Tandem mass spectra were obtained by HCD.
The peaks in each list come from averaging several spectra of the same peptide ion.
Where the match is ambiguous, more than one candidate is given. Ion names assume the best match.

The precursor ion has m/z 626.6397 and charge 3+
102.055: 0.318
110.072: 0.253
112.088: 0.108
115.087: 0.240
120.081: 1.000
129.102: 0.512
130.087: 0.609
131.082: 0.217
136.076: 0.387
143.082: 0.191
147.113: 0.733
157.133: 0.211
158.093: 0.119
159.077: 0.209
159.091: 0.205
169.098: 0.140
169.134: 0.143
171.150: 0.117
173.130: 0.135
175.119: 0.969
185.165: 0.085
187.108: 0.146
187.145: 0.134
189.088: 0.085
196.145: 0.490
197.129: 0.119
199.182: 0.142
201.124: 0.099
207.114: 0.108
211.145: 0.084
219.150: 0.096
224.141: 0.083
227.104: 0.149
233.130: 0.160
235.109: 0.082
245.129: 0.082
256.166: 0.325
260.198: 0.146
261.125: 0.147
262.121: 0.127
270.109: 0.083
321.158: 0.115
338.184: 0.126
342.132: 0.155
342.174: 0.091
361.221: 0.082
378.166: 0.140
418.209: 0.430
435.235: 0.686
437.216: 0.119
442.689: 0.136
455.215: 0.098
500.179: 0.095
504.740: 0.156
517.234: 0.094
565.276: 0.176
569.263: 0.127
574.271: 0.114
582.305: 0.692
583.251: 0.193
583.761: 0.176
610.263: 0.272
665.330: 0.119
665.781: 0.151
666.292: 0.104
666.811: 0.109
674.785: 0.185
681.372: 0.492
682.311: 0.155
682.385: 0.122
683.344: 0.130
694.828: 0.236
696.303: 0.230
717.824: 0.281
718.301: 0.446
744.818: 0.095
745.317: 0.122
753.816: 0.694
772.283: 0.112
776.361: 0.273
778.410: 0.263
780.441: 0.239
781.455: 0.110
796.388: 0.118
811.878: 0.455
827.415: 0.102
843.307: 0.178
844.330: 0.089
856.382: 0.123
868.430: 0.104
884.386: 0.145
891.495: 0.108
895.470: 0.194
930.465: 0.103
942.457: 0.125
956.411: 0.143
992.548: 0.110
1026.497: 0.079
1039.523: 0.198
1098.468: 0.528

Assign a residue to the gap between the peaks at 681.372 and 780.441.
A difference of 99.069 is observed; it matches valine (V), residue mass 99.068.

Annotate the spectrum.
175.119 is y1, 338.184 is y2, 435.235 is y3, 582.305 is y4, 681.372 is y5, 780.441 is y6, 895.470 is y7, 694.828 is y12²⁺, 776.361 is y13²⁺, 811.878 is y14²⁺, 143.082 is b2, 256.166 is b3, 1098.468 is b11, 158.093 is y1-NH3, 321.158 is y2-NH3, 418.209 is y3-NH3, 565.276 is y4-NH3, 115.087 is a2, 102.055 is E immonium, 112.088 is R-NH3 immonium, 120.081 is F immonium, 136.076 is Y immonium, 682.385 is y5+i, 781.455 is y6+i

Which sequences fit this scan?
AAIAYGADEVDVVFPYR with a sodium ion in place of a proton (+21.982 Da); the site is not settled (very strong)

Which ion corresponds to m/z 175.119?
The annotation at m/z 175.119 is y1, which stands for the last residue (R), charge 1+.

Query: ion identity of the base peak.
The peak at m/z 120.081 is F immonium: the immonium ion of phenylalanine.

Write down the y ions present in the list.
y1, y2, y3, y4, y5, y6, y7, y12, y13 and y14.